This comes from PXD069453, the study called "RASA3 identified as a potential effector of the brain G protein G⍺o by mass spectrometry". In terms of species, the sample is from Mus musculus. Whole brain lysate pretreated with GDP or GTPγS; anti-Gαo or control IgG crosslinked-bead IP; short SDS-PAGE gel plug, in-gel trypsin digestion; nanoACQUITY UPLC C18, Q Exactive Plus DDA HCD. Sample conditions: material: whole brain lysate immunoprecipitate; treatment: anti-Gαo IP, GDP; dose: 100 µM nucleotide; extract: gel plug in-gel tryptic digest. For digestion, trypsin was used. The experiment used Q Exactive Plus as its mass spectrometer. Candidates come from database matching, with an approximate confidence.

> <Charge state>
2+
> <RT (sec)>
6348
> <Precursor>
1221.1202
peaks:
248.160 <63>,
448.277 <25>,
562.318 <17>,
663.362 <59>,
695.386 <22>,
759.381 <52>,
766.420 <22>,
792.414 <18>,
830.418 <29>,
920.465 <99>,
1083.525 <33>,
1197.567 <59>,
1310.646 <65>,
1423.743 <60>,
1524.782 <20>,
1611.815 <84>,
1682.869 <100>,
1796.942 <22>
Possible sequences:
1) KNQM(+15.99)QIASTLLNYGAETNTVTK (0.99)
Precursor error: -0.4 ppm
Explained intensity: 97%
Bonds covered: 13 of 21
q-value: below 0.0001
From protein: Ankyrin-2 (Ank2, Q8C8R3)
Protein positions: 639-660
Measured neutral mass: 2440.226 Da
Peaks accounted for:
248.160 → y2
448.277 → y4
562.318 → y5
663.362 → y6
695.386 → b6-CH4SO
759.381 → b6
766.420 → b7-CH4SO
792.414 → y7
830.418 → b7
920.465 → y9
1083.525 → y10
1197.567 → y11
1310.646 → y12
1423.743 → y13
1524.782 → y14
1611.815 → y15
1682.869 → y16